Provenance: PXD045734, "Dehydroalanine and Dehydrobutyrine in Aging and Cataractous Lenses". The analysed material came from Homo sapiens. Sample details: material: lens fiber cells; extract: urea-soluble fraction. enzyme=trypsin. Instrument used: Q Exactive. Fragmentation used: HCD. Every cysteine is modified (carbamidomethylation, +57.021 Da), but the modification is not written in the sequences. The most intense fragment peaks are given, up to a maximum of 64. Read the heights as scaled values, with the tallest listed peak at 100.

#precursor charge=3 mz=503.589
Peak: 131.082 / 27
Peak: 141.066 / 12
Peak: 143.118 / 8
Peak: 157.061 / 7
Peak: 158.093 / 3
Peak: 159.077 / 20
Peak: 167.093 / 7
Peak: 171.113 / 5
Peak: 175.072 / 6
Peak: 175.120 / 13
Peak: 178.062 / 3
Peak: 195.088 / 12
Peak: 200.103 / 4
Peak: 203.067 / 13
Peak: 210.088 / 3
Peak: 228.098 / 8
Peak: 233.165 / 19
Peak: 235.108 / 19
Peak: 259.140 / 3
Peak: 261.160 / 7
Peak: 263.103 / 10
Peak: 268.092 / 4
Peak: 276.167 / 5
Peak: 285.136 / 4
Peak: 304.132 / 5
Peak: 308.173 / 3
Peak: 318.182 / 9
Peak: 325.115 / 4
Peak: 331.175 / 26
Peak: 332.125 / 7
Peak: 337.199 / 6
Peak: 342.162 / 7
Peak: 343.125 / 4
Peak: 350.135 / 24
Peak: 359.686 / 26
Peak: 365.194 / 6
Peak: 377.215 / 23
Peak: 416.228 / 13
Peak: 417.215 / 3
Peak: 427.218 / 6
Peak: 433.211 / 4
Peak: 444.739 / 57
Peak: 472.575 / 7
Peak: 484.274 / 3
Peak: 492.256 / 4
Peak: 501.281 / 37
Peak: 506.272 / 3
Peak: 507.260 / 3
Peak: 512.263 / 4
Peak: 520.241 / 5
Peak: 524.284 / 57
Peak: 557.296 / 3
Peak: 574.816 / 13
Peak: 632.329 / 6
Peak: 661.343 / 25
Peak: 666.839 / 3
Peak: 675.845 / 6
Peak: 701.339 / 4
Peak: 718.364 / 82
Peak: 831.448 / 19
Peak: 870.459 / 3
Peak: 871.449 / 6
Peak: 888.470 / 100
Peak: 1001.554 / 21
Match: GTSDFLGLGHFTTR (almost certain, 99%)
Molecular formula: C67H101N19O21
Theoretical neutral mass: 1507.7419 Da
Intensity explained: 91%
Bond coverage: 12 of 13
Protein: Lactase-like protein (LCTL, Q6UWM7)
Protein positions: 334-347
Order not fixed by the main ion series: G1-T2
Fragment assignments: 888.470 y(8), 718.364 y(6), 444.739 y(8)++, 524.284 y(4), 501.281 y(9)++, 131.082 a(2), 331.175 y(5)++, 359.686 y(6)++, 661.343 y(5), 350.135 int(SDF), 377.215 y(3), 1001.554 y(9), 159.077 b(2), 235.108 int(DF-CO), 233.165 int(FL-CO), 831.448 y(7), 203.067 int(SD), 574.816 y(10)++, 175.120 y(1), 416.228 y(7)++, 195.088 int(GH), 141.066 b(2)-H2O, 263.103 int(DF), 318.182 int(FLG), 228.098 b(3)-H2O, 143.118 int(LG-CO), 332.125 int(SDF-H2O), 261.160 int(FL), 167.093 int(GH-CO), 675.845 y(12)++, 365.194 int(GLGH), 632.329 y(11)++, 871.449 y(8)-NH3, 175.072 int(SD-CO), 276.167 y(2), 171.113 int(LG), 343.125 b(4)-H2O, 285.136 int(HF), 433.211 int(DFLG), 701.339 y(6)-NH3, 308.173 int(LGH), 506.272 y(4)-H2O, 507.260 y(4)-NH3, 666.839 y(12)-H2O++, 259.140 y(2)-NH3, 870.459 y(8)-H2O, 158.093 y(1)-NH3